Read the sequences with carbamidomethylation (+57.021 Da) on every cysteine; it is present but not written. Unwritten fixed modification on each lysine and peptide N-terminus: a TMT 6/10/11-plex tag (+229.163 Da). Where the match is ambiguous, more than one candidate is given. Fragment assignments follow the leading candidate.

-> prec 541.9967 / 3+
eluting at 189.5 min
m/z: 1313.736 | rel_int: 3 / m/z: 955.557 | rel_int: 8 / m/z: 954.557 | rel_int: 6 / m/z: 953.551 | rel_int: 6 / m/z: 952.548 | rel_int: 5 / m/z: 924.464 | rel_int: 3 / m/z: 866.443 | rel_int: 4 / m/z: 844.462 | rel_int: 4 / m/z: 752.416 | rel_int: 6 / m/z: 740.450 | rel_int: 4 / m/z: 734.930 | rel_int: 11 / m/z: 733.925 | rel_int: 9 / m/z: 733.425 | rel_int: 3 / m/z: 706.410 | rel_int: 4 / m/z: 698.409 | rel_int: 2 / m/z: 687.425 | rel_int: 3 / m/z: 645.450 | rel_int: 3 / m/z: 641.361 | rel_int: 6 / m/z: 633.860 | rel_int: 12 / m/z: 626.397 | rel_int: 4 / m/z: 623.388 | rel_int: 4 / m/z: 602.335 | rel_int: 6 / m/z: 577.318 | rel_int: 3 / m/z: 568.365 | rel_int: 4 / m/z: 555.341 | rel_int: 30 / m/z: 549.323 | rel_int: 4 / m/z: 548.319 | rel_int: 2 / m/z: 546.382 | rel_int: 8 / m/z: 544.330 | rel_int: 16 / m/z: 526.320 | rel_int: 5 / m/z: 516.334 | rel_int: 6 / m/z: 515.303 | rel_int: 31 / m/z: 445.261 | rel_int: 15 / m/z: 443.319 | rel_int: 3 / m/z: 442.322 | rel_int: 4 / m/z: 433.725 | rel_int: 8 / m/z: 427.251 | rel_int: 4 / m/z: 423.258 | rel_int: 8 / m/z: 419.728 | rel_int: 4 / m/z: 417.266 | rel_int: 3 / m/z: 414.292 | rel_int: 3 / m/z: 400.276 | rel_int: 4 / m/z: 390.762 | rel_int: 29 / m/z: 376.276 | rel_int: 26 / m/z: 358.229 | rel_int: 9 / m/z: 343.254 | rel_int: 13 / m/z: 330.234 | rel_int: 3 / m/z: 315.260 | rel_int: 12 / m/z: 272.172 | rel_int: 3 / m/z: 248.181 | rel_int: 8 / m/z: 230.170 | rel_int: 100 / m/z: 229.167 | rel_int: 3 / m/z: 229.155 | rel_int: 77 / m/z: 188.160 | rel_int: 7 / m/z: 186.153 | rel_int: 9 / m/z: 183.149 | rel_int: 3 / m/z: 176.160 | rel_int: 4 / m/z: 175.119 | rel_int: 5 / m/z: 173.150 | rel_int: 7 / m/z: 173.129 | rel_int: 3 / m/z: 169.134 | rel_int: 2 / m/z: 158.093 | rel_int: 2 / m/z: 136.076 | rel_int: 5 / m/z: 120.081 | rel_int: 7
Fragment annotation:
376.28	y1 +K
546.38	y3 +GL
645.45	y4 +V
555.34	y8^2+
641.36	y10^2+ +GD
343.25	b1 +I
400.28	b2 +G
515.30	b3 +D
602.34	b4 +S
866.44	b6 +IE(na)
315.26	a1
230.17	tag ion
First choice: IGDSIEIVGLK, carrying a sodium ion in place of a proton (+21.982 Da) at an undetermined site
P(correct): 0.90
Taxon: Emiliania huxleyi
Precursor neutral mass: 1622.968 Da

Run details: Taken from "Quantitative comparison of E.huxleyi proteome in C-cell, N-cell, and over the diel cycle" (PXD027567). The analysed material came from Emiliania huxleyi. Proteolytic enzyme: trypsin. Acquisition details: instrument Q Exactive HF, fragmentation HCD.